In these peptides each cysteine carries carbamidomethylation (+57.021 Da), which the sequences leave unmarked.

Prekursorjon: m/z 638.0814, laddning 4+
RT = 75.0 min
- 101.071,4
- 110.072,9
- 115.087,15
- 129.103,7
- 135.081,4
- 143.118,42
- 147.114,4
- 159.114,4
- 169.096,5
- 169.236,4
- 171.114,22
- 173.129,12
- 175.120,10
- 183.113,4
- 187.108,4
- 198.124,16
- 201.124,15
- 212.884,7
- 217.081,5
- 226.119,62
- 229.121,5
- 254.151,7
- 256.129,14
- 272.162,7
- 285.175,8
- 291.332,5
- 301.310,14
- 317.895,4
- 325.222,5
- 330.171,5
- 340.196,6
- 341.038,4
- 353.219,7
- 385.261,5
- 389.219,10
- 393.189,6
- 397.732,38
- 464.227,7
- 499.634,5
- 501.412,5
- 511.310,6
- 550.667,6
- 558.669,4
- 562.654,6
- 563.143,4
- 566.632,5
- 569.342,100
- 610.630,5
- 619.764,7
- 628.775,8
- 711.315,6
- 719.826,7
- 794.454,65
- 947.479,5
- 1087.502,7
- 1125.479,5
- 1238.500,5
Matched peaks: y5 = 569.342, y7 = 794.454, internal PQ = 226.119, a2 = 143.118, y7(2+) = 397.732, b2 = 171.114, internal PQ-CO = 198.124, internal VT = 201.124, internal VT-CO = 173.129, y1 = 175.120, y7-NH3(2+) = 389.219, imm H = 110.072, b12(2+) = 628.775, y5(2+) = 285.175, b14-H2O(2+) = 719.826, b3 = 272.162, b12-H2O(2+) = 619.764, b4-H2O = 353.219, b3-H2O = 254.151, y6-H2O(2+) = 340.196, y3 = 385.261, internal VE = 229.121, internal SV-H2O = 169.096, internal VT-H2O = 183.113, internal SV = 187.108, imm Q = 101.071, internal SV-CO = 159.114
Best candidate: AVTVETSDHDNSLSVSIPQPSPLR [fairly confident, 90%]
Theoretical neutral mass: 2548.2769 Da
Explained intensity: 73%
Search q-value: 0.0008
From protein: Aggrecan core protein (ACAN, P16112)
Position in protein: 17-40
Taxon: Homo sapiens
Measured neutral mass: 2548.296 Da
Specificity: one end was not made by the enzyme
Order not fixed by the main ion series: A1-V2, V4-S12, L13-I17, P18-Q19, P20-S21, P22-L23

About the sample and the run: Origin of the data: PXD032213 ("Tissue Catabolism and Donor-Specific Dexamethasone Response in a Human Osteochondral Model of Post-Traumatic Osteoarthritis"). In terms of species, the sample is from Homo sapiens. The sample: material: articular cartilage; clinical group: normal (Collins grade 0-1); treatment: no treatment; time: 21 days culture; medium: low-glucose phenol red-free DMEM. The proteins underwent trypsin digestion. Fragment spectra were generated by HCD and measured on Q Exactive HF-X.